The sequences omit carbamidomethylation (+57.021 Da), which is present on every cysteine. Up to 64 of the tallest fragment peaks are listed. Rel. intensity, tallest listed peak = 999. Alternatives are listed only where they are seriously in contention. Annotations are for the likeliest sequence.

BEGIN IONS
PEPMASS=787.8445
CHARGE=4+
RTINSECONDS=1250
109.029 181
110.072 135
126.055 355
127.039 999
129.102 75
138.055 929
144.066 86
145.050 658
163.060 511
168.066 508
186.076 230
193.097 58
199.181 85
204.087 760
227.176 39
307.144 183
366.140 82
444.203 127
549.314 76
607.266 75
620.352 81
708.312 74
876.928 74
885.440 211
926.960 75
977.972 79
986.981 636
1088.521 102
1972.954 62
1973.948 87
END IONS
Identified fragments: 307.144 [y_2 +CK], 444.203 [y_3 +H], 607.266 [y_4 +Y], 708.312 [y_5 +T], 227.176 [b_2 +LL], 549.314 [b_5 +ANH], 620.352 [b_6 +A], 129.102 [y_1-H2O], 199.181 [a_2], 138.055 [HexNAc fragment], 144.066 [HexNAc fragment], 168.066 [HexNAc-2H2O], 186.076 [HexNAc-H2O], 204.087 [HexNAc], 366.140 [HexHexNAc], 885.440 [Y0 2+], 986.981 [Y1 2+], 1088.521 [Y2 2+], 1972.954 [Y1], 110.072 [immonium H], 1973.948 [Y1 iso1]
Peptide call: LLANHASQN(+1378.48)ITYHCK (good)
Elemental formula: C128H206N26O63S
Theoretical neutral mass: 3147.3436 Da
Explained intensity: 61%
Backbone bonds with an ion: 7 of 14
Protein's organism: Equus caballus
Order taken from the database: A3-H5, S7-I10, C14-K15

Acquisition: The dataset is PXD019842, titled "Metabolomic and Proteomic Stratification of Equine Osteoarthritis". Sample species: Equus caballus. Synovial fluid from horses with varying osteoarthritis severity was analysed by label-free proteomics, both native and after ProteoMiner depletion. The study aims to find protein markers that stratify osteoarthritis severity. Sample conditions: material: synovial fluid; extract: native (no depletion). Digestion of the proteins employed trypsin. Instrument used: Q Exactive.